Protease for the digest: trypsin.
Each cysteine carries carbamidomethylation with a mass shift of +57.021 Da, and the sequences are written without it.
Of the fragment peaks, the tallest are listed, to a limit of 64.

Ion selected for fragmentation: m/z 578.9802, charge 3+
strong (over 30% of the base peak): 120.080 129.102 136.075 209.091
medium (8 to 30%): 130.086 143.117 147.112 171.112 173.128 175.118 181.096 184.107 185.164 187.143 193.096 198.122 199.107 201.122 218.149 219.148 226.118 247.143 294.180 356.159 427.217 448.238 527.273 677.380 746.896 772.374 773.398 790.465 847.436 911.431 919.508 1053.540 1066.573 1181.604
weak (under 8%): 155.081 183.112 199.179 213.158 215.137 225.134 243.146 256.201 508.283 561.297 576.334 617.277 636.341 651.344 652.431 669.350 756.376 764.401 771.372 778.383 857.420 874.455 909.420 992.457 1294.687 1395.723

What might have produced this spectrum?
#1 NKPTLDFELTKTEAK [99%]

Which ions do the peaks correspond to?
y1-H2O at 129.10 | imm(F) at 120.08 | b2-NH3 at 226.12 | y1 at 147.11 | y2-NH3 at 201.12 | internal PTLD at 427.22 | y2 at 218.15 | y7 at 790.47 | y13++ at 746.90 | y6 at 677.38 | y1-NH3 at 130.09 | y10 at 1181.60 | y4 at 448.24 | y9 at 1066.57 | y8 at 919.51 | y5 at 576.33 | y11 at 1294.69 | y12 at 1395.72 | b2 at 243.15 | b6-H2O at 651.34 | b2-H2O at 225.13 | b6 at 669.35

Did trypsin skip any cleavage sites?
Uncut after K11; total 1.

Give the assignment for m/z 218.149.
The signal at m/z 218.149 is annotated y2: the last 2 residues (AK), charge 1+.